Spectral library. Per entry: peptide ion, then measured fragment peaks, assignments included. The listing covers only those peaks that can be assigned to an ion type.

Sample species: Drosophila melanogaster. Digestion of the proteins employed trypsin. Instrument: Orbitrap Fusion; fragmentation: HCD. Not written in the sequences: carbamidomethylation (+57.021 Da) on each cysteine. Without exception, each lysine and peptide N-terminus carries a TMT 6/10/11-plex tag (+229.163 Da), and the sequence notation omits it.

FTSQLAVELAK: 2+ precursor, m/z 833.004
120.081=198 = imm. F
230.170=999 = tag ion
349.243=95 = a1
376.275=361 = y1
377.238=271 = b1
413.239=38 = internal-LAVE
447.313=136 = y2
450.293=42 = a2
478.286=99 = b2
560.396=89 = y3
565.319=41 = b3
665.378=51 = a4
689.438=115 = y4
693.375=168 = b4
788.506=54 = y5
806.462=64 = b5
859.543=118 = y6
877.499=123 = b6
972.627=54 = y7
1105.610=69 = b8
1187.723=41 = y9
ID confidence: near certain